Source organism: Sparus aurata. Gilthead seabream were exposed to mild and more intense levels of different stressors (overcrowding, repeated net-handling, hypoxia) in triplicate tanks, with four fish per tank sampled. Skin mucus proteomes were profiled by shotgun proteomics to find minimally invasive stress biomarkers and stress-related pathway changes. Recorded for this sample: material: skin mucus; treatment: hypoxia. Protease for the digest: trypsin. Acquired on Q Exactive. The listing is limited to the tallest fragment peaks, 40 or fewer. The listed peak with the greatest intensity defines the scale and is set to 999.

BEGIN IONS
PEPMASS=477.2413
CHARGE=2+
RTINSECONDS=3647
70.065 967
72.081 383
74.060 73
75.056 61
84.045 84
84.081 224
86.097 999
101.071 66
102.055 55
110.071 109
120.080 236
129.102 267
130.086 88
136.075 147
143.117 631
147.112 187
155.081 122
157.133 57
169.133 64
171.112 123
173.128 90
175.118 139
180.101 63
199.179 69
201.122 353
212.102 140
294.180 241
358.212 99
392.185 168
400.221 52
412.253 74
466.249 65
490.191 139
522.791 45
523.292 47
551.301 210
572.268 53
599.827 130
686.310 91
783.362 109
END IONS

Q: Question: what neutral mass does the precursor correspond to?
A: 952.468 Da, where the mass equals 2 times (m/z − 1.00728).

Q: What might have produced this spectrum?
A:
1) GIPNYDFK (99%)

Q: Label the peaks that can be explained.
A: 86.097: immonium L/I, 70.065: immonium P, 143.117: a2, 129.102: y1-H2O, 294.180: y2, 120.080: immonium F, 84.081: immonium K-NH3, 147.112: y1, 392.185: y6++, 136.075: immonium Y, 212.102: PN internal, 490.191: PNYD internal, 171.112: b2, 783.362: y6, 686.310: y5, 130.086: y1-NH3, 572.268: y4

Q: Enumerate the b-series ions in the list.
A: b2.